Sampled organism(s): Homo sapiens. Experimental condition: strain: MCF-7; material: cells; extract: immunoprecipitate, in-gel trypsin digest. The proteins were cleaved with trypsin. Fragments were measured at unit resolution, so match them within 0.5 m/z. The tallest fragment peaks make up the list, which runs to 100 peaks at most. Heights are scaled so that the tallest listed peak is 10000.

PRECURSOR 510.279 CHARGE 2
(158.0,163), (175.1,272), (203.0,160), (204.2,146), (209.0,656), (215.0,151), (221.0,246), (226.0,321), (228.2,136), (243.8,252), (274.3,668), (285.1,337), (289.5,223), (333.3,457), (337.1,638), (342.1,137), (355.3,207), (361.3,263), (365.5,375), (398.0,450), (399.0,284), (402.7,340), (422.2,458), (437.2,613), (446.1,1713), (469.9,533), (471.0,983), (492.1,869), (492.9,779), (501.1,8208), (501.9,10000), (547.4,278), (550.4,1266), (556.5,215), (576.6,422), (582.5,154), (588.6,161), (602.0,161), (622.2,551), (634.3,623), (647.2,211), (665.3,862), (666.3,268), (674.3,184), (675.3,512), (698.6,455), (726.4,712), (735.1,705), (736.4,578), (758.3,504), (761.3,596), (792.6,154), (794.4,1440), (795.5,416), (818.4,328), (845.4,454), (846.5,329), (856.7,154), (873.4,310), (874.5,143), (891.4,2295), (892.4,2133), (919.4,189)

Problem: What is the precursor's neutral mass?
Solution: A neutral mass of 1018.543 Da follows from (m/z − 1.00728) × 2.

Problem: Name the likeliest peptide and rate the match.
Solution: KPEDLYVR 99%

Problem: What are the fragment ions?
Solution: [(501.1, "p-18(2+)"), (891.4, "y7"), (446.1, "y7(2+)"), (794.4, "y6"), (550.4, "y4"), (665.3, "y5"), (337.1, "b3-18"), (437.2, "y3"), (333.3, "y5(2+)"), (845.4, "b7"), (795.5, "y6 13C"), (873.4, "y7-18"), (175.1, "y1"), (666.3, "y5 13C"), (647.2, "y5-18"), (355.3, "b3")]

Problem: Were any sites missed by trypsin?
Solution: Zero.

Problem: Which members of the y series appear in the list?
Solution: y1, y3, y4, y5, y6 and y7.

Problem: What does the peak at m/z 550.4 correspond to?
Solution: m/z 550.4: y4, the last 4 residues (LYVR), charge 1+.